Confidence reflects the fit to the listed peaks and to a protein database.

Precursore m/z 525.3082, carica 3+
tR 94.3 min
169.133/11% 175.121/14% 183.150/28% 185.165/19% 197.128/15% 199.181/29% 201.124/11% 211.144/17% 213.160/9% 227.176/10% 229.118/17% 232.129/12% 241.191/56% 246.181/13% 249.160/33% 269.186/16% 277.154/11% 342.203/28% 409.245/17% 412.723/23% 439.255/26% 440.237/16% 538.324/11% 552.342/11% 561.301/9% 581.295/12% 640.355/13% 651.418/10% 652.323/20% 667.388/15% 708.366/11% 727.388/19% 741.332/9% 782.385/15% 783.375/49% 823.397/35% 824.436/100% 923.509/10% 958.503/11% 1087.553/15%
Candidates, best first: {"VPILDIVPSSIHQR": "99%"}
Theoretical neutral mass: 1572.8988 Da
Precursor mass error: +2.5 ppm
Matched intensity: 38%
Cleavages seen: 8 of 13
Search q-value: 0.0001
Source protein: Fructose-1,6-bisphosphatase isozyme 2 (732915, Q1HQ57)
Residues: 304-317
Protein's organism: Bombyx mori
Precursor neutral mass: 1572.903 Da
Residues whose order the peaks leave open: V1-P2, I3-D5, S10-I11, H12-Q13
Labelled peaks: 824.436: y(7) | 342.203: int(ILD) | 439.255: int(PILD) | 412.723: y(7) 2+ | 727.388: y(6) | 440.237: y(3) | 197.128: b(2) | 175.121: y(1) | 640.355: y(5) | 538.324: b(5) | 552.342: int(PILDI) | 169.133: a(2) | 651.418: b(6) | 923.509: y(8)

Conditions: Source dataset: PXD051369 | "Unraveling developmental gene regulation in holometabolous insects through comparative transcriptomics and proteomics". The sample was taken from Bombyx mori. The proteins were cleaved with trypsin. Measured on Orbitrap Exploris 480 (HCD).